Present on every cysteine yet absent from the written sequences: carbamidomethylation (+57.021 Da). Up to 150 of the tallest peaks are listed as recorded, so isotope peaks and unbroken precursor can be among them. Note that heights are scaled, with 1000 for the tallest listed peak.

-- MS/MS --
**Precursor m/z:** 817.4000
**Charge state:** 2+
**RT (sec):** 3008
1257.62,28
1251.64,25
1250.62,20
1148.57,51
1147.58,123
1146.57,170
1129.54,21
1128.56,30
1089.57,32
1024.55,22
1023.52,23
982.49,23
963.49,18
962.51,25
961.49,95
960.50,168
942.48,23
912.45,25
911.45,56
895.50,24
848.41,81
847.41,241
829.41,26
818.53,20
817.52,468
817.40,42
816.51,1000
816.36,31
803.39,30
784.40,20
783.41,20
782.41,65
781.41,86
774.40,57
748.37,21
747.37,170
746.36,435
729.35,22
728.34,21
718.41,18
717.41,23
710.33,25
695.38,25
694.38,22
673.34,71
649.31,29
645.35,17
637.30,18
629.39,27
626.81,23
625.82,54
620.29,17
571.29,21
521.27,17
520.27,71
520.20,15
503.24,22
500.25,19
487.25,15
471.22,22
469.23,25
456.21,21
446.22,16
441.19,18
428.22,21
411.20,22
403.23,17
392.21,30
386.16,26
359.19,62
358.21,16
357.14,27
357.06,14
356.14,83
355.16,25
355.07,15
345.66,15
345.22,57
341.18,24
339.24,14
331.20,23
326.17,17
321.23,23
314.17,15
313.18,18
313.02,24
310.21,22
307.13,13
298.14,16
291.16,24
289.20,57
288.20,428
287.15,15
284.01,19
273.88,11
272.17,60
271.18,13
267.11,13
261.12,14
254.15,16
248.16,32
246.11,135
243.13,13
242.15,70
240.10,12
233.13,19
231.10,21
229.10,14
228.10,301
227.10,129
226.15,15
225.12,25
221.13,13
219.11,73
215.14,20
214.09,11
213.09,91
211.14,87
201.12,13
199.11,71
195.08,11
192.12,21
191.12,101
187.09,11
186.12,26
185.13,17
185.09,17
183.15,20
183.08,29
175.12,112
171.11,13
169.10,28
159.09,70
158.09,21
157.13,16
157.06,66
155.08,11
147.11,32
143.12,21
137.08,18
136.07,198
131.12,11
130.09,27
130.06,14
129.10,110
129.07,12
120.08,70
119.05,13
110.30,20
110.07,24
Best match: SSALQWLTPEQTSGK picked at isotope +1
How sure: leaning, 70%
Alternatives: SSALQ[Deamidated]WLTPEQTSGK (doubtful, 20%)
Source protein: Leukotriene A-4 hydrolase (LTA4H, P09960); Species: Homo sapiens; Observed mass: 1632.785 Da (M+1 peak)
Peak annotations, taking the likeliest candidate: y7 (746.36) | b3-18 (228.10) | y8 (847.41) | y10 (1146.57) | y7 iso1 (747.37) | y9 (960.50) | b3 (246.11) | y10 iso1 (1147.58) | y1-18 (129.10) | y9 iso1 (961.49) | y8 iso1 (848.41) | b6 (673.34) | y5 (520.27) | W immonium (159.09) | b2-18 (157.06) | b4 (359.19) | y1 (147.11) | y10-18 (1128.56) | y4 (392.21) | y6 (649.31) | y11-17 (1257.62) | y1-17 (130.09) | y8-18 (829.41) | y2-18 (186.12) | int(PEQ) (355.16) | y3 (291.16) | b4-18 (341.18) | y9-18 (942.48) | a4 (331.20) | y7-17 (729.35) | y5-17 (503.24) | y10-17 (1129.54) | y7-18 (728.34) | y7 iso2 (748.37) | int(ALQ) (313.18) | b5 (487.25) | b3-18 iso1 (229.10)

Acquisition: The sample was obtained from Homo sapiens. enzyme=trypsin. The peptide ions were fragmented by HCD.